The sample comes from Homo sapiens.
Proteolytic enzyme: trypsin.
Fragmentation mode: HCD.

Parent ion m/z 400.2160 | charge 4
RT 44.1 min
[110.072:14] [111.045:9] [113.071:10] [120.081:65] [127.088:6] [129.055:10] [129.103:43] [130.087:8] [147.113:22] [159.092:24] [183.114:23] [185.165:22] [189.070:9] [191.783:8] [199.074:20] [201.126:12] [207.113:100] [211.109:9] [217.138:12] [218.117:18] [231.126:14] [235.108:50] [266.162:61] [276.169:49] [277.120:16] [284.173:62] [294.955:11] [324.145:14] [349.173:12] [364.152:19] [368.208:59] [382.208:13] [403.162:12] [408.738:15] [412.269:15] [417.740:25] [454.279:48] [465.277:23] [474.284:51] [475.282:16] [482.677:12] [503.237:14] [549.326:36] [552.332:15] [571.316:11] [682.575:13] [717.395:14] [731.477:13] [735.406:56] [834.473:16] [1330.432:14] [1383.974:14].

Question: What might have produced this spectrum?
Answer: SFEVGMLVWHKHK
Assignment confidence: confident

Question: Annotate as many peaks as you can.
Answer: 110.072 imm H | 120.081 imm F | 129.103 y1-H2O+ | 130.087 y1-NH3+ | 147.113 y1+ | 159.092 imm W | 189.070 internal-GM | 207.113 a2+ | 235.108 b2+ | 266.162 y2-H2O+ | 277.120 internal-FE | 284.173 y2+ | 324.145 internal-WH | 364.152 b3+ | 368.208 y5++ | 412.269 y3+ | 417.740 y6++ | 474.284 y7++ | 549.326 y4+ | 735.406 y5+ | 834.473 y6+

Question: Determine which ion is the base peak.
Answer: m/z: 207.113 | Ion: a2+ | Description: the first 2 residues (SF), charge 1+, minus CO